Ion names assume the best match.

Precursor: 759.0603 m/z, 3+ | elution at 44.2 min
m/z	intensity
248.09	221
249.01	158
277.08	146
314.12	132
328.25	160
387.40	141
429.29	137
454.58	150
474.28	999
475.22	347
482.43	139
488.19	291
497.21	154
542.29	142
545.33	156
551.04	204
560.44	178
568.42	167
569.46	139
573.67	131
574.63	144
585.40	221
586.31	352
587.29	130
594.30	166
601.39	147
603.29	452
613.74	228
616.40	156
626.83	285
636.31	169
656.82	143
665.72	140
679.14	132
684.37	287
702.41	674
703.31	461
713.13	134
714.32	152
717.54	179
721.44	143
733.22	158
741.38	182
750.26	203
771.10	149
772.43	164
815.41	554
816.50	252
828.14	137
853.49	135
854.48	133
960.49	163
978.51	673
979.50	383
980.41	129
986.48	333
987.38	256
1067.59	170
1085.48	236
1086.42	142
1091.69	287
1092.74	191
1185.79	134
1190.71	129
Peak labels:
y2	248.09
y4	474.28
y4 iso1	475.22
b6	586.31
b6 iso1	587.29
y5	603.29
y6-H2O	684.37
y6	702.41
b8	772.43
y7	815.41
y7 iso1	816.50
b16-H2O(2+)	828.14
y8-H2O	960.49
y8	978.51
y8 iso1	979.50
b10	986.48
b10 iso1	987.38
b11	1085.48
b11 iso1	1086.42
y9	1091.69
y9 iso1	1092.74
y10	1190.71
Potential peptides:
1. AAENTVADVDVVLYLVEPETK - firm
Modifications: none; Elemental formula: C101H163N23O36; Theoretical neutral mass: 2274.1631 Da; Intensity explained: 51%; Bond coverage: 11 of 20; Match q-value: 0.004; Precursor neutral mass: 2274.159 Da; Residues whose order the peaks leave open: A1-V6, A7-D8, V9-D10, P18-E19, T20-K21

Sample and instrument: Conditions of this sample: organism: enrichment culture (Acetobacterium wieringae and Comamonas sp.); material: cells; medium: H2/bicarbonate minimal medium; treatment: isoprene; time: 10 days. The digestion used trypsin. Mass spectrometer Orbitrap Fusion Lumos, fragmentation HCD. Low-resolution MS/MS; allow 0.5 m/z on fragment masses.